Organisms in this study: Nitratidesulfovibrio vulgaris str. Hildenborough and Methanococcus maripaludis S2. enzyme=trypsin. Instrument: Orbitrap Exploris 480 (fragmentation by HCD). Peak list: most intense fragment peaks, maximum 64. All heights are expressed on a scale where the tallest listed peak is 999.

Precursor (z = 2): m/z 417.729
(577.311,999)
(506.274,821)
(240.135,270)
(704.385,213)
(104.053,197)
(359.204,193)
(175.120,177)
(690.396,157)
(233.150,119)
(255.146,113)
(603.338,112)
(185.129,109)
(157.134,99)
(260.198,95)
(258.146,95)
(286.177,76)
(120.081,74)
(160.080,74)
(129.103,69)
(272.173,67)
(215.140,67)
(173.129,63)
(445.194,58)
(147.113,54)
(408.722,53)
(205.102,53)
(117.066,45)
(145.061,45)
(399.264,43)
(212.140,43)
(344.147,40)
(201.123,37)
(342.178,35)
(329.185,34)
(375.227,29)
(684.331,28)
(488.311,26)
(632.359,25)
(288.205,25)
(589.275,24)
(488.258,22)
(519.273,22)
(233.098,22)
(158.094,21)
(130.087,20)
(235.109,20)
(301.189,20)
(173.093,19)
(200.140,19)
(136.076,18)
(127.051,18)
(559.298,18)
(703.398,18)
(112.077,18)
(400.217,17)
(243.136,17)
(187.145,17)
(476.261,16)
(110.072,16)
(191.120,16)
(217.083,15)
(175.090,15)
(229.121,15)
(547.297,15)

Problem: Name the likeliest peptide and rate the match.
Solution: GSLAFSPR
Probability: 99%

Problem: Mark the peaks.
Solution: 117.066: a2, 120.081: immonium F, 127.051: b2-18, 145.061: b2, 157.134: int. LA-28, 158.094: y1-17, 173.129: int. SL-28, 175.120: y1, 185.129: int. LA, 201.123: int. SL, 235.109: int. FS, 240.135: b3-18, 255.146: y2-17, 258.146: b3, 272.173: y2, 301.189: a4, 329.185: b4, 342.178: y3-17, 359.204: y3, 408.722: precursor-18^2, 506.274: y4, 559.298: y5-18, 577.311: y5, 690.396: y6
Further peaks fit a co-eluting peptide: MTDLDLK (2+), giving 147.113: y1, 233.098: b2, 260.198: y2, 375.227: y3, 488.311: y4, 603.338: y5, 704.385: y6